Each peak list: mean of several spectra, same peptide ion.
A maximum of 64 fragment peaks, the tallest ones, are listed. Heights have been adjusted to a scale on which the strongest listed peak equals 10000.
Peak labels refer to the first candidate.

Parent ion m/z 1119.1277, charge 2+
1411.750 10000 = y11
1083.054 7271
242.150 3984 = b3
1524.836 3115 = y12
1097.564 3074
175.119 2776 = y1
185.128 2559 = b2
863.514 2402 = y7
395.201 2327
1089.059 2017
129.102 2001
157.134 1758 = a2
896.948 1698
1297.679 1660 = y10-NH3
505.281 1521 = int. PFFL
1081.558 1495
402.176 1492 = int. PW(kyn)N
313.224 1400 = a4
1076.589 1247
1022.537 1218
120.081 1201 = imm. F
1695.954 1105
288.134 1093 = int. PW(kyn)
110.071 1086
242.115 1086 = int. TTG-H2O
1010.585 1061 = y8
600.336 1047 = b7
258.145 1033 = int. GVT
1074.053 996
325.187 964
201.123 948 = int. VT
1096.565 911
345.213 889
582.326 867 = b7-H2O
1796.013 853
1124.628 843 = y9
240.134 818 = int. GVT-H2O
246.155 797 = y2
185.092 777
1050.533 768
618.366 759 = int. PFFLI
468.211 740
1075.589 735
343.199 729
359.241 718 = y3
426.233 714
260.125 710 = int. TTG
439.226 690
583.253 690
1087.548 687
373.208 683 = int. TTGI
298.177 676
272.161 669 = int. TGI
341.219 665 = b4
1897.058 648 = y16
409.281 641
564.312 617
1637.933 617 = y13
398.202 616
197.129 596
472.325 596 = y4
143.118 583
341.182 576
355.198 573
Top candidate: ALGVTTGILPW(kyn)NFPFFLIAR (prob. 0.99)
Modified residues: oxidation to kynurenine on W11
Bond coverage: 13 of 19
Organism: Escherichia coli

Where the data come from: The specimen is from Escherichia coli. Ion dissociation was performed by HCD.